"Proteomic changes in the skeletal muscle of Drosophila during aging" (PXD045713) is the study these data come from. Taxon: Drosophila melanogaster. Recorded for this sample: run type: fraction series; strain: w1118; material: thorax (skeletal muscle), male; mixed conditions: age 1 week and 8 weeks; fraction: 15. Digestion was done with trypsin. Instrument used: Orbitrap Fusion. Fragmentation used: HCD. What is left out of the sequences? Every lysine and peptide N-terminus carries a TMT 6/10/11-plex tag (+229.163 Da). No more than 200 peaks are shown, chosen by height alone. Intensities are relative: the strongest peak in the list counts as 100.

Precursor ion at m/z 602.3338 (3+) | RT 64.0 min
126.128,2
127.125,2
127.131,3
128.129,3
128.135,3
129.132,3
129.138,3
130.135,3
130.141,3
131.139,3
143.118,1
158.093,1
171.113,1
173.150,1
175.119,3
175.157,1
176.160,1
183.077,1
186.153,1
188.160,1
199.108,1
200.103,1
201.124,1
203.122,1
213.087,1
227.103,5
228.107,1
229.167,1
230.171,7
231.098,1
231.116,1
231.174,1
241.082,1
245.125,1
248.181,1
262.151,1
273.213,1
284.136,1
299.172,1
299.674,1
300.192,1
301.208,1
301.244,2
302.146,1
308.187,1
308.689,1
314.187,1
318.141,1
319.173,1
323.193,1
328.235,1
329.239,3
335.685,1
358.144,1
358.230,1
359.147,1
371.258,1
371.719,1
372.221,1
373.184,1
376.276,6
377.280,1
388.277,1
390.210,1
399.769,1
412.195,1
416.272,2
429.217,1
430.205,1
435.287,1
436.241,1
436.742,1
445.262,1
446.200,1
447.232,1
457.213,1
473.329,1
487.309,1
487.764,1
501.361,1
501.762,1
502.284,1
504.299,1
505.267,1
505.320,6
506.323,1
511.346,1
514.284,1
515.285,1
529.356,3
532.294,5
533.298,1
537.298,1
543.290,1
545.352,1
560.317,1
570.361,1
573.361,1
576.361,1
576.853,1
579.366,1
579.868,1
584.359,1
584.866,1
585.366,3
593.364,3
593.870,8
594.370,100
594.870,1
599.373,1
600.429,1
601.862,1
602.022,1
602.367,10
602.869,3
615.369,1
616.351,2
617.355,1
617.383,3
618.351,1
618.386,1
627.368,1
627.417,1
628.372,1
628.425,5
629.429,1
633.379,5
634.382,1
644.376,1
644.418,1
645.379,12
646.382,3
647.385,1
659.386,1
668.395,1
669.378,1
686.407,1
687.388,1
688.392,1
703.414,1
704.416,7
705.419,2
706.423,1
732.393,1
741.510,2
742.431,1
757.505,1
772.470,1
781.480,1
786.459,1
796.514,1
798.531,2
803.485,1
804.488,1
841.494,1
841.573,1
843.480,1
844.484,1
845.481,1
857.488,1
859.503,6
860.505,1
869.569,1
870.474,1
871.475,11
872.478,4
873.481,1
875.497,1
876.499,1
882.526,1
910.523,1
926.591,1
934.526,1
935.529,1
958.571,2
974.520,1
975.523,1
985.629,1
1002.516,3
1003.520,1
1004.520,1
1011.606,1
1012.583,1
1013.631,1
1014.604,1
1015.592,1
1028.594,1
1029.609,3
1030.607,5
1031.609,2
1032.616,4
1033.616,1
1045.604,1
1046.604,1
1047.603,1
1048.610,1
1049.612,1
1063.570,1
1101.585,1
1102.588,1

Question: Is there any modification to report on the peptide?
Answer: Modifications to report: none.

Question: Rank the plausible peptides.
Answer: AGSSLPEMVAQEK
Probability: 0.99
Competing matches: nothing close

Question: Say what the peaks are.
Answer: {"126.13": "reporter ion", "127.13": "reporter ion", "127.13": "reporter ion", "128.13": "reporter ion", "128.14": "reporter ion", "129.13": "reporter ion", "129.14": "reporter ion", "130.14": "reporter ion", "130.14": "reporter ion", "131.14": "reporter ion", "230.17": "whole tag", "231.17": "whole tag 13C", "273.21": "a1", "299.17": "int VAQ", "301.21": "b1", "308.19": "y3-H2O(2+)", "308.69": "y3-H2O(2+) 13C", "358.14": "int PEM", "358.23": "b2", "359.15": "int PEM 13C", "376.28": "y1", "377.28": "y1 13C", "445.26": "b3", "457.21": "int PEMV", "487.31": "y2-H2O", "504.30": "a4", "505.32": "y2", "506.32": "y2 13C", "514.28": "b4-H2O", "515.29": "b4-H2O 13C", "532.29": "b4", "533.30": "b4 13C", "615.37": "y3-H2O", "616.35": "y3-NH3", "617.36": "y3-NH3 13C", "617.38": "a5", "618.39": "a5 13C", "627.37": "b5-H2O", "628.37": "b5-H2O 13C", "633.38": "y3", "634.38": "y3 13C", "645.38": "b5", "646.38": "b5 13C", "647.39": "b5 13C2", "686.41": "y4-H2O", "687.39": "y4-NH3", "688.39": "y4-NH3 13C", "704.42": "y4", "705.42": "y4 13C", "706.42": "y4 13C2", "742.43": "b6", "786.46": "y5-NH3", "803.49": "y5", "804.49": "y5 13C", "843.48": "a7", "844.48": "a7 13C", "845.48": "a7 13C2", "871.48": "b7", "872.48": "b7 13C", "873.48": "b7 13C2", "934.53": "y6", "935.53": "y6 13C", "974.52": "a8", "975.52": "a8 13C", "1002.52": "b8", "1003.52": "b8 13C", "1004.52": "b8 13C2", "1063.57": "y7", "1101.59": "b9", "1102.59": "b9 13C"}

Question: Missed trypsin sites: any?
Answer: No.

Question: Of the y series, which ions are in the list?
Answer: y1, y2, y3, y4, y5, y6 and y7.